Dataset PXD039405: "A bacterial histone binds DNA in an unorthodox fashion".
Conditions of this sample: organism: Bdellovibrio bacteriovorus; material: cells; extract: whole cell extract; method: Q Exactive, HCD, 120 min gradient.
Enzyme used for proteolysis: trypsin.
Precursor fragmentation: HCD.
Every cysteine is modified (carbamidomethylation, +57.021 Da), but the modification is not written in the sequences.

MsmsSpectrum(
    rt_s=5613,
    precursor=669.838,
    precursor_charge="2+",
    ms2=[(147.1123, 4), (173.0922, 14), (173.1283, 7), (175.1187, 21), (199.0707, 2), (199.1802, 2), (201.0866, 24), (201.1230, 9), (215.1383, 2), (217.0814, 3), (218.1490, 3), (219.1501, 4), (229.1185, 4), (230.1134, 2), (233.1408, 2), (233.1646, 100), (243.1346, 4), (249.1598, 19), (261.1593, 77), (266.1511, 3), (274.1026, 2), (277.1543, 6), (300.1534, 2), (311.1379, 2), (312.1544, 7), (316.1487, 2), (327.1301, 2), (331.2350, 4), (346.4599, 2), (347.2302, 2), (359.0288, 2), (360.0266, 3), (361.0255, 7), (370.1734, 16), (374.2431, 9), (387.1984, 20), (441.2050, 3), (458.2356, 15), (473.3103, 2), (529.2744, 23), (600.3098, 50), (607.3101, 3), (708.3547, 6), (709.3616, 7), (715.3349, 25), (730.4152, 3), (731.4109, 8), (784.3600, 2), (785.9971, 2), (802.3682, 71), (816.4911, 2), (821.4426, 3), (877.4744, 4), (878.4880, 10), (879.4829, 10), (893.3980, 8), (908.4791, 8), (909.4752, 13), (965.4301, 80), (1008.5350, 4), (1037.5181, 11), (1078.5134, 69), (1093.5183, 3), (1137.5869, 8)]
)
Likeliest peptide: FIIYSDAAAPDR
Confidence: 99%
Other contenders: none
Molecular formula: C61H91N15O19; Calculated monoisotopic mass: 1337.6616 Da; Intensity explained: 72%; Source protein: EfeO-type cupredoxin-like domain-containing protein (Bd0792, Q6MPQ5); Position in protein: 134-145; Protein's organism: Bdellovibrio bacteriovorus; Observed mass: 1337.661 Da; Order taken from the database: F1-I2, P10-D11
Fragment assignments:
233.1646: a2
965.4301: y9
261.1593: b2
802.3682: y8
1078.5134: y10
600.3098: y6
715.3349: y7
529.2744: y5
175.1187: y1
387.1984: y3
249.1598: int IY-CO
370.1734: y3-NH3
458.2356: y4
374.2431: b3
277.1543: int IY
441.2050: y4-NH3
784.3600: y8-H2O
274.1026: int SDA